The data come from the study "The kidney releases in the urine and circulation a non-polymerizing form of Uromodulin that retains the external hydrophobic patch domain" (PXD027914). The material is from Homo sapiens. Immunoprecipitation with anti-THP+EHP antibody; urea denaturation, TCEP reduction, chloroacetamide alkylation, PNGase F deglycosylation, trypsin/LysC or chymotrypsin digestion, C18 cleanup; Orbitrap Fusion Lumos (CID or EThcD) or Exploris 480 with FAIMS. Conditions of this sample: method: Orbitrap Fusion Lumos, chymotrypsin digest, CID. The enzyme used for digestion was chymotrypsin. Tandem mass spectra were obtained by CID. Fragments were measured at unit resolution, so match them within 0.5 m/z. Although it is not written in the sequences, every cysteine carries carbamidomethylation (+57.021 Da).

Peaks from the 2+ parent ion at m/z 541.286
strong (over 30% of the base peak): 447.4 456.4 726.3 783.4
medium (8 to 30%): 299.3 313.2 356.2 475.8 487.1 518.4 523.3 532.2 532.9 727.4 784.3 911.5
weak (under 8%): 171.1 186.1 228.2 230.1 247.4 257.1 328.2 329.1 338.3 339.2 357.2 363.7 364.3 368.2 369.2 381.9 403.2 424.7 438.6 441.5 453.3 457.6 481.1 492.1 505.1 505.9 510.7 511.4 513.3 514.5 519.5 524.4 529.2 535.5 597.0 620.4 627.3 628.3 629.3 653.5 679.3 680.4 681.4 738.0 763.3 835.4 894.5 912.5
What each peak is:
b2: 171.1
b3: 299.3
a4: 328.2
b4-H2O: 338.3
b4: 356.2
b4 isotope: 357.2
y6²⁺: 363.7
y3: 403.2
y8-H2O²⁺: 447.4
b5: 453.3
y8²⁺: 456.4
b9²⁺: 475.8
y5: 629.3
b7: 679.3
y6: 726.3
y6 isotope: 727.4
y7: 783.4
y7 isotope: 784.3
b8: 835.4
y8-NH3: 894.5
y8: 911.5
y8 isotope: 912.5
First choice: AVQGPPERDL
Certainty: near certain, 99%
Mods: none | Molecular formula: C46H76N14O16 | Share of listed intensity explained: 71% | Cleavages seen: 7 of 9 | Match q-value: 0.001 | Measured neutral mass: 1080.557 Da | Residues the ladder does not order: A1-V2, P6-E7